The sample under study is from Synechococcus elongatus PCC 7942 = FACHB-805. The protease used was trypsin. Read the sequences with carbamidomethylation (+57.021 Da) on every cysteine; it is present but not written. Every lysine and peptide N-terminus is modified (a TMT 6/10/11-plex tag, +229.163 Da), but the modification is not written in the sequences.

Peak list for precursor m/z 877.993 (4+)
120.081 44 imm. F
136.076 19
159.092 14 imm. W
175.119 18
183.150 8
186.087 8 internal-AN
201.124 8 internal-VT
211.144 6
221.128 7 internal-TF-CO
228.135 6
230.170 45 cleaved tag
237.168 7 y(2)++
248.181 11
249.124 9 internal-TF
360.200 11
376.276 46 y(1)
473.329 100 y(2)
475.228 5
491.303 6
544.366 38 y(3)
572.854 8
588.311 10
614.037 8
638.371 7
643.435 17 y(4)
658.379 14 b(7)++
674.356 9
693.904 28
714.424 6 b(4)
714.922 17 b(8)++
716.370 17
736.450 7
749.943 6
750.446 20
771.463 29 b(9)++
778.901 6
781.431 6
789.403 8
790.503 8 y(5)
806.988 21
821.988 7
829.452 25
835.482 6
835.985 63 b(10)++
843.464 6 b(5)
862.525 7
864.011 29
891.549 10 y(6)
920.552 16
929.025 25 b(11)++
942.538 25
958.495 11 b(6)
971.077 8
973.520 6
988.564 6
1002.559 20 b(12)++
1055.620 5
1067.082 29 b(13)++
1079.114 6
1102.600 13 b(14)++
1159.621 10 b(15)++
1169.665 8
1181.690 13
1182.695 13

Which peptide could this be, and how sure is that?
EELLEDKLLEWFEANNSVTFVAPK (0.90)

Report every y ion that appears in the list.
y1, y2, y3, y4, y5 and y6.

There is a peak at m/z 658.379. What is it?
That's b(7)++ at m/z 658.379, in other words the first 7 residues (EELLEDK), charge 2+.

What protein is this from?
Trigger factor (tig, Q935Z3), residues 414 to 437; it is shared, with other genes numbering 1.

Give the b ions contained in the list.
b4, b5, b6, b7, b8, b9, b10, b11, b12, b13, b14 and b15.